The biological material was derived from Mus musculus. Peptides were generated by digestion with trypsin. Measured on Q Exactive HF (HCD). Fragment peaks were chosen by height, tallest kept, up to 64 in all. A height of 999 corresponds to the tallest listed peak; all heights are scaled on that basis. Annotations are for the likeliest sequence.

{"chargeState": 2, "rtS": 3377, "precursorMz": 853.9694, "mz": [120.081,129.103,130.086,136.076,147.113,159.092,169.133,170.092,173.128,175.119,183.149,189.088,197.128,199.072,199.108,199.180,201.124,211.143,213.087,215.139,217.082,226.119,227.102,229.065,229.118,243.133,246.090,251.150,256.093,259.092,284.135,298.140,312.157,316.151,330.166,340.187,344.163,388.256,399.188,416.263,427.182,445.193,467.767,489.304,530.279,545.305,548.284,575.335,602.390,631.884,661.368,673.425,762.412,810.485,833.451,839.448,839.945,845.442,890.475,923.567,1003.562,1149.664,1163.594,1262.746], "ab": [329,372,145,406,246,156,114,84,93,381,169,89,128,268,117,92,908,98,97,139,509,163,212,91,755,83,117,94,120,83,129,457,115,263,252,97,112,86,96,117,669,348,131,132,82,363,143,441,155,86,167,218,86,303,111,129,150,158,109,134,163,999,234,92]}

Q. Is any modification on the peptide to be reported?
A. Nope.

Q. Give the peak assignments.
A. y1-H2O = 129.103 | y1-NH3 = 130.086 | y1 = 147.113 | internal LP-CO = 183.149 | internal SE-CO = 189.088 | internal LT-H2O = 197.128 | internal SE-H2O = 199.072 | internal PE-CO = 199.108 | a2 = 201.124 | internal LP = 211.143 | internal LT = 215.139 | internal SE = 217.082 | internal PE = 227.102 | b2 = 229.118 | internal EL = 243.133 | internal LH = 251.150 | b3-H2O = 298.140 | internal LSE-H2O = 312.157 | b3 = 316.151 | internal LSE = 330.166 | internal ELP = 340.187 | y4 = 388.256 | b4-H2O = 427.182 | b4 = 445.193 | y5 = 489.304 | internal PELHA = 548.284 | y11 2+ = 575.335 | y6 = 602.390 | y12 2+ = 631.884 | internal PELHAL = 661.368 | y7 = 673.425 | y8 = 810.485 | y9 = 923.567 | y11 = 1149.664 | y12 = 1262.746

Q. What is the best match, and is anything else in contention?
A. DLSELPELHALTAGLK
How sure: confident, 99%
Lower-ranked matches: none close

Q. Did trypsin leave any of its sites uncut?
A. None.